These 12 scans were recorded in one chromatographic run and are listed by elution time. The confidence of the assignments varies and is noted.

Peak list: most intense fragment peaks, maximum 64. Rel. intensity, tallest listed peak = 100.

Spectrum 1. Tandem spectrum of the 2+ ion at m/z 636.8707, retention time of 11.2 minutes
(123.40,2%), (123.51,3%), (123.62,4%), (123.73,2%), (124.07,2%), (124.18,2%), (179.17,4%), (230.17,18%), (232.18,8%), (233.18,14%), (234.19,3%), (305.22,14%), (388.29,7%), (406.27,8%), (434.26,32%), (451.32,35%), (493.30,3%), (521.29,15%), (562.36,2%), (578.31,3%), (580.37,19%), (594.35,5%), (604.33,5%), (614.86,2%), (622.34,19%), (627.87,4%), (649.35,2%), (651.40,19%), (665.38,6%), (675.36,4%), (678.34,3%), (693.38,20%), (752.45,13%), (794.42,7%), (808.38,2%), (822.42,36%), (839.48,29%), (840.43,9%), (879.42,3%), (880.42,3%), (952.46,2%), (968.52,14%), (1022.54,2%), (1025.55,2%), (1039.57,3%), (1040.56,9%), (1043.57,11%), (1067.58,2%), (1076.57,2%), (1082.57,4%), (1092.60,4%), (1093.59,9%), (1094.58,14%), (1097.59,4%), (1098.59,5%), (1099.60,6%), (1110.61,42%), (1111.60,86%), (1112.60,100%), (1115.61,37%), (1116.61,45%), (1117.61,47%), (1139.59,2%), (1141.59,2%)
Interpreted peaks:
y1 +K[TMTpro]: 451.32
y2 +E: 580.37
y3 +A: 651.40
b4: 622.34
b5 +A: 693.38
b6 +E: 822.42
y2-H2O: 562.36
b4-H2O: 604.33
b5-H2O: 675.36
a4: 594.35
a5: 665.38
a6: 794.42
prec-H2O²⁺: 627.87
cleaved tag: 305.22
Top hit: [Acetyl]-LFRYAEK[TMTpro]
Certainty: tentative

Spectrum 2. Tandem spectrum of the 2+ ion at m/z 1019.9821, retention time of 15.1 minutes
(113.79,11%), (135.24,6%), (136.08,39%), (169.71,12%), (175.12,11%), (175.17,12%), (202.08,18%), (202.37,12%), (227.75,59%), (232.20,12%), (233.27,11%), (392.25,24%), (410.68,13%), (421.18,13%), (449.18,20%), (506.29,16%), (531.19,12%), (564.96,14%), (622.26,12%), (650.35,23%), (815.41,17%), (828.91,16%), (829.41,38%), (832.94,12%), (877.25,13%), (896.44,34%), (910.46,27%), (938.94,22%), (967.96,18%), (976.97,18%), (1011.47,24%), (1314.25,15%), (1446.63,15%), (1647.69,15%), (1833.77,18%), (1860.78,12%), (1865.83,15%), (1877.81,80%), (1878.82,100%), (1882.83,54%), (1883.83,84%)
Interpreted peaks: none
Top hit: not identified

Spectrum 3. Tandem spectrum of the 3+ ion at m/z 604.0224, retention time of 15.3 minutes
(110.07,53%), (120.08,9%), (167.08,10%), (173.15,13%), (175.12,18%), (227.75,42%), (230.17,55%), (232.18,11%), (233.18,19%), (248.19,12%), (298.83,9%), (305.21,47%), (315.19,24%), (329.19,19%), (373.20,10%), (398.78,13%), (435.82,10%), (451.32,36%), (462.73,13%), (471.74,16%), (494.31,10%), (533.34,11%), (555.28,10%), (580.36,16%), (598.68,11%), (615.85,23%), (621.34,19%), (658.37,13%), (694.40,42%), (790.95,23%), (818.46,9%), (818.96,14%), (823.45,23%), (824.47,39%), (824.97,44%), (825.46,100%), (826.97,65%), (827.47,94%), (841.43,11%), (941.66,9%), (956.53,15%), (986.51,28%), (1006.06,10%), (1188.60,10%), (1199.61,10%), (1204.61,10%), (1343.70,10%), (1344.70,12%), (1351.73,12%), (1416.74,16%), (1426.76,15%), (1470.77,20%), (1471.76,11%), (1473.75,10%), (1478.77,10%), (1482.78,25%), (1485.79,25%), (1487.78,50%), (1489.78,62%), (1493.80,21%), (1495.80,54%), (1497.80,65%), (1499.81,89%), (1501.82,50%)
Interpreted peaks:
y1 +K[TMTpro]: 451.32
y2 +E: 580.36
y3 +N: 694.40
y4 +E: 823.45
y5 +Y: 986.51
b3²⁺ +[TMTpro]-SK[TMTpro]Y: 494.31
b5²⁺ +EN: 615.85
cleaved tag: 305.21
Top hit: [TMTpro]-SK[TMTpro]YENEK[TMTpro]
Certainty: good
Mods: a TMTpro tag on the N-terminus, a TMTpro tag on K2 and a TMTpro tag on K7
Mass error: -0.0 ppm
Backbone bonds with an ion: 5 of 6
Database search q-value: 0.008

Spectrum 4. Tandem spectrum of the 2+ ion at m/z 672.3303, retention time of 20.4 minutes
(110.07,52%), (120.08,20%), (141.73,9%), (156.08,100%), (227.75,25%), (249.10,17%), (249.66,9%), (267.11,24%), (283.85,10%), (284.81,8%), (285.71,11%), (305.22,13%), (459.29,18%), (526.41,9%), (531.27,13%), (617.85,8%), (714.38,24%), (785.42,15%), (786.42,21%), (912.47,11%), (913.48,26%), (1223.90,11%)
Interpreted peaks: none
Top hit: not identified

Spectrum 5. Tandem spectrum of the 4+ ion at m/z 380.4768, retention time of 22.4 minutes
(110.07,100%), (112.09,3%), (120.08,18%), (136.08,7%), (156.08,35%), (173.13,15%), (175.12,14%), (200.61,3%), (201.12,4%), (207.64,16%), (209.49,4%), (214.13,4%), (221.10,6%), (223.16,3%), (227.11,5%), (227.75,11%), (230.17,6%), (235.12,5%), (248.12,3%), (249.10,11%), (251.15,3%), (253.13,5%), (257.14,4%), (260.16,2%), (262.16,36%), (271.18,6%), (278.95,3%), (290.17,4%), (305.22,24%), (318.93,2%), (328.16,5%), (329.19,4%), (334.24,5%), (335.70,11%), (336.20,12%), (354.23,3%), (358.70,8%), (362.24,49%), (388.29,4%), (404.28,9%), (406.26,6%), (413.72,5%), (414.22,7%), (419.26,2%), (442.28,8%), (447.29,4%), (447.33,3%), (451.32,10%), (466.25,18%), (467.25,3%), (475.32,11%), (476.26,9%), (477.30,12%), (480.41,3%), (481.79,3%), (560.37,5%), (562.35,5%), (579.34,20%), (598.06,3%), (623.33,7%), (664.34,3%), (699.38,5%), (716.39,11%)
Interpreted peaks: none
Top hit: no peptide assigned

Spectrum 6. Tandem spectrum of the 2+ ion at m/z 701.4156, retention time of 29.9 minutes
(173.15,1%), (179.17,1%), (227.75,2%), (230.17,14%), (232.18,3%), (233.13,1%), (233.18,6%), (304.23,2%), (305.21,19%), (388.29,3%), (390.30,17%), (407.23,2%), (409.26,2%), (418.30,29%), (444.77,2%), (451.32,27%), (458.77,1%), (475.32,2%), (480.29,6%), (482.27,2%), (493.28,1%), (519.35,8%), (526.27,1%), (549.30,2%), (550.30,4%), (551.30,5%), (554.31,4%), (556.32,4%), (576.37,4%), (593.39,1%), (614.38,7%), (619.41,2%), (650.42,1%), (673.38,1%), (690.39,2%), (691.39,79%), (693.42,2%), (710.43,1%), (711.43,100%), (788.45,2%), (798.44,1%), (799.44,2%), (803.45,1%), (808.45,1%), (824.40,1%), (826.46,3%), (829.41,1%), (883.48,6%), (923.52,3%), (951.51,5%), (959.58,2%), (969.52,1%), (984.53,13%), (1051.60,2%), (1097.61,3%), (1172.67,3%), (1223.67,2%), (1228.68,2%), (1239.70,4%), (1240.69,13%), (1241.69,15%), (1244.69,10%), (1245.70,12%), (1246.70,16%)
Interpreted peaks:
y1 +K[TMTpro]: 451.32
y2 +Y: 614.38
y3 +P: 711.43
y4 +D: 826.46
y5 +G: 883.48
y6 +T: 984.53
b1 +[TMTpro]-I: 418.30
b2 +T: 519.35
b3 +G: 576.37
b4 +D: 691.39
b5 +P: 788.45
b6 +Y: 951.51
y3-H2O: 693.42
y4-H2O: 808.45
b4-H2O: 673.38
a1: 390.30
a6: 923.52
cleaved tag: 305.21
Top hit: [TMTpro]-ITGDPYK[TMTpro]
Certainty: firm
Mods: a TMTpro tag on the N-terminus and a TMTpro tag on K7
Mass error: +0.4 ppm
Backbone bonds with an ion: 6 of 6
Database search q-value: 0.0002

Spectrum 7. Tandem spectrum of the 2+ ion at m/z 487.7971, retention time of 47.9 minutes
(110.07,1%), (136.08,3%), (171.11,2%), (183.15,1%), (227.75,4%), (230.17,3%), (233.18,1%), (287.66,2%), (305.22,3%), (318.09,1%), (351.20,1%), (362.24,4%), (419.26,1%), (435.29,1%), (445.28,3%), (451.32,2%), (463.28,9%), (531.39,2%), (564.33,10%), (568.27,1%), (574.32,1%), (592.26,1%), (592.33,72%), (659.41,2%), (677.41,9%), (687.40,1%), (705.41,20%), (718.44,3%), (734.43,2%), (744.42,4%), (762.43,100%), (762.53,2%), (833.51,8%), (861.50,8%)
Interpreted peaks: none
Top hit: no confident match

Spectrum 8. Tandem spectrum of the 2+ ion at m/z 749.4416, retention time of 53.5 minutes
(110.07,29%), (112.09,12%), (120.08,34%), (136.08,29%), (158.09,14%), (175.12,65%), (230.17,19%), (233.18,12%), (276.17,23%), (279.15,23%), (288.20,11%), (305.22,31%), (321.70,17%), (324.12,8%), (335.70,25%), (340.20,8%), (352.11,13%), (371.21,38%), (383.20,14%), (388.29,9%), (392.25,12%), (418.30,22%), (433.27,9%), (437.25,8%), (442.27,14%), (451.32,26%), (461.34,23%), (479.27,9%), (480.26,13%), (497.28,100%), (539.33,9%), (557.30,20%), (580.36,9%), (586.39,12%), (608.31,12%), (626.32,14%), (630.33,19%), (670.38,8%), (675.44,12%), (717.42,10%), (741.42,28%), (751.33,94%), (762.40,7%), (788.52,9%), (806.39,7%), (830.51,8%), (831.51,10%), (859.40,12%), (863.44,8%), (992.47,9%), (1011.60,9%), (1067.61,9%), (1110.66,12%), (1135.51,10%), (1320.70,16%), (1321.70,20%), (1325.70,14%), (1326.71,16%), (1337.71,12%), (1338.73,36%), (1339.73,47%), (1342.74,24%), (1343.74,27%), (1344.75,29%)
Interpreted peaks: none
Top hit: none found

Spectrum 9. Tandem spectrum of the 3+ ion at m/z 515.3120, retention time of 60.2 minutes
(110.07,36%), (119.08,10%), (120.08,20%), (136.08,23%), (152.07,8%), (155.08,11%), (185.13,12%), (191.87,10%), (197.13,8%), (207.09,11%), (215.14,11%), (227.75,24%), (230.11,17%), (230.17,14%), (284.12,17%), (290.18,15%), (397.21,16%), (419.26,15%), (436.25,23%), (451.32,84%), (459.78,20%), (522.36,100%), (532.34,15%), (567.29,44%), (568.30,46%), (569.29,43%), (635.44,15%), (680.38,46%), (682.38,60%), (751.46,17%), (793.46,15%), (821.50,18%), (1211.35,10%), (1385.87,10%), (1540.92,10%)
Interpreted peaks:
y1 +K[TMTpro]: 451.32
y2 +A: 522.36
y4 +TQ: 751.46
b1 +[TMTpro]-M: 436.25
b2 +M: 567.29
b3 +L: 680.38
b4 +I: 793.46
Top hit: [TMTpro]-MMLITQAK[TMTpro]
Certainty: good
Mods: a TMTpro tag on the N-terminus and a TMTpro tag on K8
Mass error: +1.2 ppm
Backbone bonds with an ion: 6 of 7
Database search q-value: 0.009

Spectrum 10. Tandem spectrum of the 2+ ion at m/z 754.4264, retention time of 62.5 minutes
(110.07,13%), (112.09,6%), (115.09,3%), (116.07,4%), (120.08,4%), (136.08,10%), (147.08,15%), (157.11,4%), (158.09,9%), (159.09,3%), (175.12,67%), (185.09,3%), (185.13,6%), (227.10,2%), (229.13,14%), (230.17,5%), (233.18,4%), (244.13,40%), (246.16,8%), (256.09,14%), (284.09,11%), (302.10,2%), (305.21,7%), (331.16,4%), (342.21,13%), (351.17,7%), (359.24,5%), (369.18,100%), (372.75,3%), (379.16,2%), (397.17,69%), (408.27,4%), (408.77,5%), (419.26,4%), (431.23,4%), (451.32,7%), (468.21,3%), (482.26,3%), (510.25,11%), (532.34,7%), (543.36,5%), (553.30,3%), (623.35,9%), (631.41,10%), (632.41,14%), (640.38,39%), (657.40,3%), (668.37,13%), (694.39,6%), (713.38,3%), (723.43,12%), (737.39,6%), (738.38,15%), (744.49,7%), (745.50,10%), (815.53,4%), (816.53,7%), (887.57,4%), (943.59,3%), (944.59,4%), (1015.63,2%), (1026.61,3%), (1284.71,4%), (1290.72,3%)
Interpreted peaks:
y1 +Q: 147.08
y2 +P: 244.13
y3 +S: 331.16
b1 +[TMTpro]-N: 419.26
b2 +L: 532.34
b3 +V: 631.41
b4 +L: 744.49
b5 +A: 815.53
b7 +AG: 943.59
y2-NH3: 227.10
imm Y: 136.08
cleaved tag: 305.21
Top hit: [TMTpro]-NLVLAAGAYSPQ
Certainty: firm
Mods: a TMTpro tag on the N-terminus
Mass error: +1.0 ppm
Backbone bonds with an ion: 9 of 11
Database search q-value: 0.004

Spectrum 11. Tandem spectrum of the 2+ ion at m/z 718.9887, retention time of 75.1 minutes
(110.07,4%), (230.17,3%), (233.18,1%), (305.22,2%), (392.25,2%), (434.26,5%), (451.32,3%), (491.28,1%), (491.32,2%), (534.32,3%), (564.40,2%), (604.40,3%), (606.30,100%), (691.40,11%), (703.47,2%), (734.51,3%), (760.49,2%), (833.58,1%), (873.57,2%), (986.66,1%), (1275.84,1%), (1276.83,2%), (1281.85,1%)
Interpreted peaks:
y1 +K[TMTpro]: 451.32
y2 +I: 564.40
y4 +GL: 734.51
y5 +V: 833.58
b1 +[TMTpro]-S: 392.25
b2 +V: 491.32
b3 +I: 604.40
b4 +V: 703.47
b5 +G: 760.49
b6 +L: 873.57
b7 +I: 986.66
cleaved tag: 305.22
Top hit: [TMTpro]-SVIVGLIK[TMTpro]
Certainty: good
Mods: a TMTpro tag on the N-terminus and a TMTpro tag on K8
Mass error: +0.4 ppm
Backbone bonds with an ion: 7 of 7
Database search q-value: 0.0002

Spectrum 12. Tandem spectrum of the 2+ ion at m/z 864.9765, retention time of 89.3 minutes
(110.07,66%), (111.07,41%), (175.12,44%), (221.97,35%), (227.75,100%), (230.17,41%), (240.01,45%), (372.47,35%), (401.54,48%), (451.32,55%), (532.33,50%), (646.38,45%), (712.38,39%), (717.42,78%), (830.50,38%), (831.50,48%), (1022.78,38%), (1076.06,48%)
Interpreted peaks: none
Top hit: unidentified

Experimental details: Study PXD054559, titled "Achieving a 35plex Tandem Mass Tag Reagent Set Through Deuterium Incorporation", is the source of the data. The sample comes from Homo sapiens. Conditions of this sample: material: cells. Proteins were subjected to digestion with trypsin. Dissociation method: HCD.